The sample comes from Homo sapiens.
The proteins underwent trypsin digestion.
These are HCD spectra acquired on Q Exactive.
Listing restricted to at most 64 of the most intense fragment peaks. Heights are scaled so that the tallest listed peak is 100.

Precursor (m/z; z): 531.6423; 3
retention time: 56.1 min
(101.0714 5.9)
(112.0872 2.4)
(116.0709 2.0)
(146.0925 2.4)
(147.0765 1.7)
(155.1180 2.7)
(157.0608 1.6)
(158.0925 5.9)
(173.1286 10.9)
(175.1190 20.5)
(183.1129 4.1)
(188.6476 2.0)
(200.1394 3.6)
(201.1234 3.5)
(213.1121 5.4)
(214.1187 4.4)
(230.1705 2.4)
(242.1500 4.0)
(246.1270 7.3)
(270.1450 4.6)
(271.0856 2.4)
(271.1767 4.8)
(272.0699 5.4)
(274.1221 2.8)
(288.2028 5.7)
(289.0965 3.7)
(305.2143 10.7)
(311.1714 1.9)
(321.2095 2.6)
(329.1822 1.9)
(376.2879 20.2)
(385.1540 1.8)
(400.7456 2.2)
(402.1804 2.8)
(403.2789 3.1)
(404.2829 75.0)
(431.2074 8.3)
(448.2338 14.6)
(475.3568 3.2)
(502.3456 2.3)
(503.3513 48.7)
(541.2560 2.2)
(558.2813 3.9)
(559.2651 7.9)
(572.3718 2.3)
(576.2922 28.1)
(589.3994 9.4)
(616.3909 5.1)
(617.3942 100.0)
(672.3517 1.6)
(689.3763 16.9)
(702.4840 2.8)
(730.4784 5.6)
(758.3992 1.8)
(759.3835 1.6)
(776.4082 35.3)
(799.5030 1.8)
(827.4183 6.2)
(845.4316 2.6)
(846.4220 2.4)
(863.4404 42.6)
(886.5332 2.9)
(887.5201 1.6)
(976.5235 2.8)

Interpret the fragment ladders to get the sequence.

Taking the precursor at m/z 531.6423 with its charge of 3+, we get a neutral mass of 1591.905 Da.

With water plus a proton (19.018) as the starting point, the y ladder from the C-terminus reads:
y1 175.1190: +156.1012 = R
y2 288.2028: +113.0838 = L/I
y3 448.2338: +160.0310 = C(+57.02)
y4 576.2922: +128.0584 = Q
y5 689.3763: +113.0841 = L/I
y6 776.4082: +87.0319 = S
y7 863.4404: +87.0322 = S
y8 976.5235: +113.0831 = L/I
Gap from the last y ion to MH+: 616.39 = a stretch that the mass alone does not identify

Reading the b ions from the N-terminus, with a proton (1.007) as the start:
b1 404.2829: +403.2756 = V with the terminal +304.21
b2 503.3513: +99.0684 = V
b3 617.3942: +114.0429 = N
b4 730.4784: +113.0842 = L/I

[+304.2071]-VVNISSLQC[+57.0215]LR matches; calculated mass 1591.904 Da. The mass differences alone cannot distinguish L from I.

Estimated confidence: very strong
Fragment ions: 101.07 [Q immonium], 112.09 [R-NH3 immonium], 158.09 [y1-NH3], 173.13 [internal-IS-CO], 175.12 [y1], 183.11 [internal-IS-H2O], 201.12 [internal-IS], 214.12 [internal-VN], 242.15 [internal-LQ], 246.13 [internal-C[+57.0215]L-CO], 271.18 [y2-NH3], 274.12 [internal-C[+57.0215]L], 288.20 [y2], 289.10 [internal-QC[+57.0215]], 305.21 [tag ion], 311.17 [internal-SLQ-H2O], 329.18 [internal-SLQ], 376.29 [a1], 402.18 [internal-LQC[+57.0215]], 404.28 [b1], 431.21 [y3-NH3], 448.23 [y3], 475.36 [a2], 503.35 [b2], 558.28 [y4-H2O], 559.27 [y4-NH3], 576.29 [y4], 589.40 [a3], 617.39 [b3], 672.35 [y5-NH3], 689.38 [y5], 702.48 [a4], 730.48 [b4], 758.40 [y6-H2O], 759.38 [y6-NH3], 776.41 [y6], 799.50 [b5-H2O], 845.43 [y7-H2O], 846.42 [y7-NH3], 863.44 [y7], 886.53 [b6-H2O], 887.52 [b6-NH3], 976.52 [y8]